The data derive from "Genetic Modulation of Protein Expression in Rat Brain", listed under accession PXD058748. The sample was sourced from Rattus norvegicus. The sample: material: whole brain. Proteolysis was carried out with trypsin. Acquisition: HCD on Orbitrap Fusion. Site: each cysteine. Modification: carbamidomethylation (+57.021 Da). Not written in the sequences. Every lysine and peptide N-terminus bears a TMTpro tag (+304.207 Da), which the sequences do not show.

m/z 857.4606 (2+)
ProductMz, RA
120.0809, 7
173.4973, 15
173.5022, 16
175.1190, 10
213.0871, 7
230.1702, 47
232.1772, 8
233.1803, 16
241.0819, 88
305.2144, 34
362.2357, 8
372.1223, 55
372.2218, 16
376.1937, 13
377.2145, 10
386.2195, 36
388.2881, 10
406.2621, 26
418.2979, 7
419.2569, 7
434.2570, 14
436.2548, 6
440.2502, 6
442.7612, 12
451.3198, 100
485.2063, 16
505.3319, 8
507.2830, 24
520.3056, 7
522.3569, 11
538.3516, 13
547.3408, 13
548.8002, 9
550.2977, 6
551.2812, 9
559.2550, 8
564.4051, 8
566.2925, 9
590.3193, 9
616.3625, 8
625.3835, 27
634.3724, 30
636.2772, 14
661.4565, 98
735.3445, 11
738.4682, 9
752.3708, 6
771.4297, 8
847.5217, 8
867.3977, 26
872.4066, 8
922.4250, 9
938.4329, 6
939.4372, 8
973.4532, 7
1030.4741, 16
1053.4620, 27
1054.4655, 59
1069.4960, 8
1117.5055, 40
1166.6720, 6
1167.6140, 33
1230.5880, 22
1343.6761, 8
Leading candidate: TCWDADPLK (confidence 99%)
Modifications: only the fixed ones
Elemental formula: C64[13C]14H122N14[15N]4O22S
Error: +0.8 ppm
Share of listed intensity explained: 28%
Cleavages seen: 8 of 8
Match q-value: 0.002
Precursor neutral mass: 1712.907 Da
Residues the ladder does not order: none
Peak assignments:
ion	m/z
y1	451.3198
y2	564.4051
y3	661.4565
y5	847.5217
b1	406.2621
b2	566.2925
b3	752.3708
b4	867.3977
b5	938.4329
b6	1053.4620
intact tag	305.2144